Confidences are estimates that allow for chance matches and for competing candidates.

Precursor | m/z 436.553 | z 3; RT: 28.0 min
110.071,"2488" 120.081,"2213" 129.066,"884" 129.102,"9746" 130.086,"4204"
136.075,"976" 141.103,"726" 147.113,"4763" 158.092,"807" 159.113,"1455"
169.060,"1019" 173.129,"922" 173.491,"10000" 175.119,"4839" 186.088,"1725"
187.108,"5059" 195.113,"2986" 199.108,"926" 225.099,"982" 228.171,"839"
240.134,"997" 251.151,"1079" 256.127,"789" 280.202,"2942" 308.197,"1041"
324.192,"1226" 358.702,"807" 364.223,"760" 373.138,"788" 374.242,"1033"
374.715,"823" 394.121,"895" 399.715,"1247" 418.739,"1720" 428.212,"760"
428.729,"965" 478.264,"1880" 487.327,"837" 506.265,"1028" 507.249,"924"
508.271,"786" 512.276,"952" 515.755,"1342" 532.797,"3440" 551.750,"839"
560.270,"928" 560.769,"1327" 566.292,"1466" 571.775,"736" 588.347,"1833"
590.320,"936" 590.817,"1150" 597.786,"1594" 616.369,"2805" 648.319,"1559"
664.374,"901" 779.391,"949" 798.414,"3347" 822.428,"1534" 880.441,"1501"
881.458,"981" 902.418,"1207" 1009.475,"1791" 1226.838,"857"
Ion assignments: y1 +R at 175.119; y4 +TTT at 478.264; y5 +K[Carboxymethyl] at 664.374; y6 +D at 779.391; y7 +T at 880.441; y8 +E at 1009.475; y10^2 +GQ at 597.786; b4 at 428.212; y1-17 at 158.092; y9-18^2 at 560.270; y9-17^2 at 560.769
Top candidate: IGQETDK[Carboxymethyl]TTTR (medium, 75%)

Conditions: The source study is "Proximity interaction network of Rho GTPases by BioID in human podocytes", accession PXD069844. Source species: Homo sapiens. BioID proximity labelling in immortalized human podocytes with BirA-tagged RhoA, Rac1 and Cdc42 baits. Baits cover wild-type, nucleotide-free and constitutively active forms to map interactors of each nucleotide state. Sample details: material: immortalized podocytes, streptavidin pulldown; treatment: BioID bait Rac1; genotype: nucleotide-free mutant. Digestion was done with trypsin. What were the spectra measured on? Orbitrap Fusion.